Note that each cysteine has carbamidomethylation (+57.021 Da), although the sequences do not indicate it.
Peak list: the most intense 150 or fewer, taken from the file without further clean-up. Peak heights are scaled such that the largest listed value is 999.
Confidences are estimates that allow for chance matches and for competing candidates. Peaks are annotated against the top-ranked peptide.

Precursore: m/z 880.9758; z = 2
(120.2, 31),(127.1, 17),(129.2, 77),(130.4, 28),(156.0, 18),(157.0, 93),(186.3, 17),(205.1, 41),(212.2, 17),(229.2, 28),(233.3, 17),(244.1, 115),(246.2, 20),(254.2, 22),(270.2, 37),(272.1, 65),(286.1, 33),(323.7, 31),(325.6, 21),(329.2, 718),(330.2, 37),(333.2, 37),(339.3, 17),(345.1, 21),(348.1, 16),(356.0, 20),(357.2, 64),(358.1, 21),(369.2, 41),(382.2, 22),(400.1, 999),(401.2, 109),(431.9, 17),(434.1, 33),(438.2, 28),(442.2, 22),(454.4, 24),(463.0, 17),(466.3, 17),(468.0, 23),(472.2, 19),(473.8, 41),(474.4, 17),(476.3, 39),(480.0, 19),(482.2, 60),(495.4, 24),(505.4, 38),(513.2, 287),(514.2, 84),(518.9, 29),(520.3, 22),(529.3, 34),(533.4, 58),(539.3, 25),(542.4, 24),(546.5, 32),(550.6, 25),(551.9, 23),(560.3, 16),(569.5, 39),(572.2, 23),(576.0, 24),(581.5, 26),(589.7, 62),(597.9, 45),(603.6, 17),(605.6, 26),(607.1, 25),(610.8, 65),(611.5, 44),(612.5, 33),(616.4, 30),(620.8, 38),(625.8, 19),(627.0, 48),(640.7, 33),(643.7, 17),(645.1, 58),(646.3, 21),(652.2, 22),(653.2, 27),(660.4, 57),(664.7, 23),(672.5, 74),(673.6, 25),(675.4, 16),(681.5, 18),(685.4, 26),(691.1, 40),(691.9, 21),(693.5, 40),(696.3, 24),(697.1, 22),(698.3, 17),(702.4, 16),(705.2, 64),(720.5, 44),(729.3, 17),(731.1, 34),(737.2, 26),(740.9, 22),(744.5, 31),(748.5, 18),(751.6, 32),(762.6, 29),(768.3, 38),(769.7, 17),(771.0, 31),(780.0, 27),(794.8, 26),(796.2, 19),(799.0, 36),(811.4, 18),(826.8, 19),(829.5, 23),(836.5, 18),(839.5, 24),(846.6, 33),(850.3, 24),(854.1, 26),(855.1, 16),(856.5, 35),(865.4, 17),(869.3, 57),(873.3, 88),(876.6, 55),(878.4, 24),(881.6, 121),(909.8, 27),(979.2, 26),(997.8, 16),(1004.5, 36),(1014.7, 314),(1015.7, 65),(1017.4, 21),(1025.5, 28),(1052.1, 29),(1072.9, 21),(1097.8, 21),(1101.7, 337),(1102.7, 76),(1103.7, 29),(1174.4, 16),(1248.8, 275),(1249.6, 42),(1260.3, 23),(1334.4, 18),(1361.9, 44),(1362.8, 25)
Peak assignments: y2 +VK (246.2) | y3 +S (333.2) | y5 +VT (533.4) | y8 +EAI (846.6) | y10 +PA (1014.7) | y11 +S (1101.7) | y12 +F (1248.8) | y13 +L (1361.9) | b1 +[+43.0058]-I (157.0) | b2 +D (272.1) | b3 +G (329.2) | b4 +A (400.1) | b5 +L (513.2) | b6 +F (660.4) | y2-17 (229.2) | b2-18 (254.2) | b4-18 (382.2) | b5-18 (495.4) | a2 (244.1) | immonium F (120.2) | b4 iso1 (401.2) | b5 iso1 (514.2) | y10 iso1 (1015.7) | y11 iso1 (1102.7) | y12 iso1 (1249.6) | y13 iso1 (1362.8)
Peptide call: [+43.0058]-IDGALFSPAEAIVTSVK (0.90)
PTMs: carbamylation on the N-terminus
Formula: C79H129N19O26
Precursor mass error: +0.8 ppm
Backbone bonds with an ion: 11 of 16
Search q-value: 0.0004
Protein match: Methenyltetrahydromethanopterin cyclohydrolase (mch, A0A1P8QVI0)
Location: 287-303
Taxon: Methylorubrum extorquens

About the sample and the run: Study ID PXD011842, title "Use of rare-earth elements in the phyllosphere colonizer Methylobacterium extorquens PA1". The biological material was derived from Methylorubrum extorquens PA1. Sample details: strain: PA1; material: bacterial cells. Protease for the digest: trypsin. MS2 spectra: HCD, acquired on Orbitrap Fusion. Low-resolution MS/MS; allow 0.5 m/z on fragment masses.